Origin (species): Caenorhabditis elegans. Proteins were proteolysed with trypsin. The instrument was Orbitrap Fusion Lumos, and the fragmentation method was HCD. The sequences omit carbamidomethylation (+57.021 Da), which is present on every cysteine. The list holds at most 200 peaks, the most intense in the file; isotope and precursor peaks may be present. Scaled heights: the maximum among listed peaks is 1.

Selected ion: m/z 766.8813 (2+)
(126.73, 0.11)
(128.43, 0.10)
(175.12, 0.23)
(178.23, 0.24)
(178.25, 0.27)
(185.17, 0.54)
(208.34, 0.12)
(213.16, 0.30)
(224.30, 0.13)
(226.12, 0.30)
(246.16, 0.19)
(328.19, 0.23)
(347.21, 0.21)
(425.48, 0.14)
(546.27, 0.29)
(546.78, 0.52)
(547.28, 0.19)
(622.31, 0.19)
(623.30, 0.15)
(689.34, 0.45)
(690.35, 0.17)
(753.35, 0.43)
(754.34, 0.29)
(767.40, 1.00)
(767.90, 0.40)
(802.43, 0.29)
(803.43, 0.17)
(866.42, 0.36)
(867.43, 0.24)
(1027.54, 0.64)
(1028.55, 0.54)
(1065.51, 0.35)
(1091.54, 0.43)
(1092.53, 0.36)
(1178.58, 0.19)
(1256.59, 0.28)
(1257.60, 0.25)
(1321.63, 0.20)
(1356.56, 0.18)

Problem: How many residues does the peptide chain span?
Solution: It contains 13 residues.

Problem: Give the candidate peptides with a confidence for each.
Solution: VLDNPQIMQM(+15.99)ATR (prob. 0.90) or VLDNPQIM(+15.99)QMATR (prob. 0.10)
The site of the modification is ambiguous.

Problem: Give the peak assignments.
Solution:
y1	175.12
a2	185.17
b2	213.16
b3	328.19
y3	347.21
y9^2+	546.27
y5	622.31
y6-CH4SO	689.34
y6-CH4SO isotope	690.35
y6	753.35
y7	866.42
y9-CH4SO	1027.54
y9-CH4SO isotope	1028.55
y9	1091.54
y9 isotope	1092.53

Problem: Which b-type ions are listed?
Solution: b2 and b3.